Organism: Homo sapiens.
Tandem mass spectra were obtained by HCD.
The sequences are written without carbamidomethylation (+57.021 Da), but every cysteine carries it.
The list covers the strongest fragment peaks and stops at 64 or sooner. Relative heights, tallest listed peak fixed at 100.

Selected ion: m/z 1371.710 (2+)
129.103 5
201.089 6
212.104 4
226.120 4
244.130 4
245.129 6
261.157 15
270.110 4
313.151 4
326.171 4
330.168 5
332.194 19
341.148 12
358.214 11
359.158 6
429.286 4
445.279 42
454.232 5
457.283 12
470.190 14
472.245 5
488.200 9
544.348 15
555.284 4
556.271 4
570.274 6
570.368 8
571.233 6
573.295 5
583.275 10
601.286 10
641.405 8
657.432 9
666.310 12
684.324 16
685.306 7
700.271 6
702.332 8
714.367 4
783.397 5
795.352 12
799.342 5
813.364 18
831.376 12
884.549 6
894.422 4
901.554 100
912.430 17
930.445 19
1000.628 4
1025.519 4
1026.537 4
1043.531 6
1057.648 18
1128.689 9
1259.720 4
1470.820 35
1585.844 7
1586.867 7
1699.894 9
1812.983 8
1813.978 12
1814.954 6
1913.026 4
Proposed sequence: ESAAELTEVLNDPNMAGVPFLVLANK [near certain]
PTMs: none
Chemical formula: C121H196N30O40S
Cleavages seen: 19 of 25
Source protein: ADP-ribosylation factor-like protein 11 (ARL11, Q969Q4)
Location: 98-123
Observed mass: 2741.405 Da
Order not fixed by the main ion series: E1-A4, P13-N14, P19-F20, N25-K26
Fragment matches: 261.157 [y2] | 332.194 [y3] | 445.279 [y4] | 544.348 [y5] | 657.432 [y6] | 901.554 [y8] | 1000.628 [y9] | 1057.648 [y10] | 1128.689 [y11] | 1259.720 [y12] | 1470.820 [y14] | 1585.844 [y15] | 1699.894 [y16] | 1812.983 [y17] | 359.158 [b4] | 488.200 [b5] | 601.286 [b6] | 702.332 [b7] | 831.376 [b8] | 930.445 [b9] | 1043.531 [b10] | 129.103 [y1-H2O] | 244.130 [y2-NH3] | 270.110 [b3-H2O] | 341.148 [b4-H2O] | 470.190 [b5-H2O] | 583.275 [b6-H2O] | 684.324 [b7-H2O] | 813.364 [b8-H2O] | 912.430 [b9-H2O] | 1025.519 [b10-H2O] | 201.089 [int(AE)] | 212.104 [int(PN)] | 245.129 [int(PF)] | 330.168 [int(TEV)] | 358.214 [int(PFL)] | 457.283 [int(VPFL)] | 570.274 [int(PNMAGV)] | 570.368 [int(PFLVL)] | 641.405 [int(PFLVLA)] | 1813.978 [y17 M+1]